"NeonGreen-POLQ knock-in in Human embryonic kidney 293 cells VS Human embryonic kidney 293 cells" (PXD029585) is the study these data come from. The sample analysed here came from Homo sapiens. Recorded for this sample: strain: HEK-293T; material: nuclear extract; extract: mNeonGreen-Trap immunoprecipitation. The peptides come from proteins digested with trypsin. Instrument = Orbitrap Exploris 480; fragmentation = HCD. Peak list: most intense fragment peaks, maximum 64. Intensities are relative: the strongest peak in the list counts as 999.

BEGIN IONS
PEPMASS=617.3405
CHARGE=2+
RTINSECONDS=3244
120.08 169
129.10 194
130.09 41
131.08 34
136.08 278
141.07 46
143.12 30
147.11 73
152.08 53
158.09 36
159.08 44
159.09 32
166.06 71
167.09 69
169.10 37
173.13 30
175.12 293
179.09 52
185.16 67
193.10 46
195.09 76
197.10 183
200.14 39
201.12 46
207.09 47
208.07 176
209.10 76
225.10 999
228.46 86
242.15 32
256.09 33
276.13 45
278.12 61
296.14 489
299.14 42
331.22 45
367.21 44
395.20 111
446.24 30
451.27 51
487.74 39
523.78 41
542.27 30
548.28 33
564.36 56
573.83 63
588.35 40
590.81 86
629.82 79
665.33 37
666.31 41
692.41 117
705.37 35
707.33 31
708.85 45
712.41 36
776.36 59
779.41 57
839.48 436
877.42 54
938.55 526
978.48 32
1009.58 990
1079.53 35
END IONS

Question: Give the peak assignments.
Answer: {"b2": 225.10, "y8": 1009.58, "y7": 938.55, "b3": 296.14, "y6": 839.48, "y1": 175.12, "immonium Y": 136.08, "a2": 197.10, "immonium F": 120.08, "y5": 692.41, "b4": 395.20, "HA internal": 209.10, "y9^2": 573.83, "b3-H2O": 278.12, "y3": 451.27, "b2-H2O": 207.09, "FQ internal": 276.13, "a4": 367.21, "y1-NH3": 158.09, "QI internal": 242.15, "b5": 542.27, "AVFQ internal": 446.24}

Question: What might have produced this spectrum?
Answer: SHAVFQIYLR
Confidence: 0.99
Alternatives: none close

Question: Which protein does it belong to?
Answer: Kinesin-like protein KIF18A (KIF18A, Q8NI77), residues 228 to 237.

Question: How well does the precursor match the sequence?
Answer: m/z calculated: 617.3406. Resulting error: -0.1 ppm.

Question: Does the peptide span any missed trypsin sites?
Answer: None present.

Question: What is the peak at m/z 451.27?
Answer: The peak at m/z 451.27 is assigned to y3, which represents the last 3 residues (YLR), charge 1+.